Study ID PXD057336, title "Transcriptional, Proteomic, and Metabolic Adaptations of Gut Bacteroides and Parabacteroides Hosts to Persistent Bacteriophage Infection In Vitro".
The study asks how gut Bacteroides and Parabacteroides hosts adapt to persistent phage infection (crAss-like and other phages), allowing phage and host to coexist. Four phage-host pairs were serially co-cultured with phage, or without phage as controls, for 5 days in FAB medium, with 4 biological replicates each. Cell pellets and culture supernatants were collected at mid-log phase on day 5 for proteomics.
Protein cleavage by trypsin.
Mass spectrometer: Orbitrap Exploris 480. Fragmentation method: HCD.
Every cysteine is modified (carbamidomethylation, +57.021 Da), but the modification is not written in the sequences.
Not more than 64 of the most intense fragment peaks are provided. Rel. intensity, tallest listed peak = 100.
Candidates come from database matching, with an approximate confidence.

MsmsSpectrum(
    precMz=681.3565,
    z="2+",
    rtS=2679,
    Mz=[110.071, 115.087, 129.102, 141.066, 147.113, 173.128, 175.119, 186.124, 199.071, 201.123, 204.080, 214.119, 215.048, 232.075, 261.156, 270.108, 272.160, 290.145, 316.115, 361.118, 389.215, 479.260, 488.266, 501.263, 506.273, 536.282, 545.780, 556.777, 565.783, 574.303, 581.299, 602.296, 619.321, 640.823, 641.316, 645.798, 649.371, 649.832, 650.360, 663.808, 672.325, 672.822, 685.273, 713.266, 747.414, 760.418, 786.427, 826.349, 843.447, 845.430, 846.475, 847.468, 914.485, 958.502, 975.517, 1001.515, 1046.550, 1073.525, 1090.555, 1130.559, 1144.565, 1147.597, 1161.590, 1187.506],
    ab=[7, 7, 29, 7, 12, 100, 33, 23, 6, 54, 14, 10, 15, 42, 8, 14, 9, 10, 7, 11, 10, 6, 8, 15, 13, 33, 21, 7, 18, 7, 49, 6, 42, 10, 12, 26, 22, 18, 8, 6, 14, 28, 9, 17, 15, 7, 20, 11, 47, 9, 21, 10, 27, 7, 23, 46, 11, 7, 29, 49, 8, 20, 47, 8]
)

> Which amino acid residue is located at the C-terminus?
Lysine (K).

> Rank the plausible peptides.
SIAN[Deamidated]EVKPNFNK
How sure: 98%

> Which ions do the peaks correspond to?
m/z 129.102: y1-H2O
m/z 147.113: y1
m/z 173.128: a2
m/z 201.123: b2
m/z 261.156: y2
m/z 272.160: b3
m/z 316.115: internal AN[Deamidated]E
m/z 479.260: y8-H2O++
m/z 488.266: y8++
m/z 545.780: y9++
m/z 581.299: y10++
m/z 602.296: y5-NH3
m/z 619.321: y5
m/z 747.414: y6
m/z 846.475: y7
m/z 958.502: y8-NH3
m/z 975.517: y8
m/z 1073.525: y9-NH3
m/z 1090.555: y9
m/z 1144.565: y10-NH3
m/z 1161.590: y10